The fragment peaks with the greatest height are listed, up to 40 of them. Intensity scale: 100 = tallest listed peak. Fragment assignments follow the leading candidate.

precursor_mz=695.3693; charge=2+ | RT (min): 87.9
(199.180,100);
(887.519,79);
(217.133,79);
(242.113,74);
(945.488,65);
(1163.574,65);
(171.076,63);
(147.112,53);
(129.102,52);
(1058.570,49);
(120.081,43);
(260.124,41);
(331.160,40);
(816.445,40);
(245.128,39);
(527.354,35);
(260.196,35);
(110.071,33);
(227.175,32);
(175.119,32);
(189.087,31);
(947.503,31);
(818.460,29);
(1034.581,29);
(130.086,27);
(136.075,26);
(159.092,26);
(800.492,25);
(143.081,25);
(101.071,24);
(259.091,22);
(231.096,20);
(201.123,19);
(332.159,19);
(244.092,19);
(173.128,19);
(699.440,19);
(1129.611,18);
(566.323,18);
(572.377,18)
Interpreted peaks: [(147.112, "y1"), (260.196, "y2"), (527.354, "y5"), (699.440, "y7"), (800.492, "y8"), (887.519, "y9"), (1034.581, "y10"), (566.323, "y11²⁺"), (259.091, "b2"), (129.102, "y1-H2O"), (130.086, "y1-NH3"), (231.096, "a2"), (332.159, "internal PFS"), (120.081, "immonium F")]
Possible identities: {"EEPFSTTAPAVIK": "very strong, 99%"}
Modifications: none
Explained intensity: 31%
Bonds covered: 8 of 12
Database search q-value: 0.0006
Source protein: Protein bassoon (Bsn, O88737)
Residues: 2312-2324
Neutral mass: 1388.724 Da
Likely interfering peptide: STAALEEDAQILK (2+), giving b2 189.087, b3 260.124, b4 331.160, y5 572.377, y7 816.445, y8 945.488, y9 1058.570, y10 1129.611

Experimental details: The biological source of the sample is Mus musculus. Sample details: genotype: wild type. Proteolytic enzyme: trypsin. MS instrument: Q Exactive Plus | fragmentation: HCD.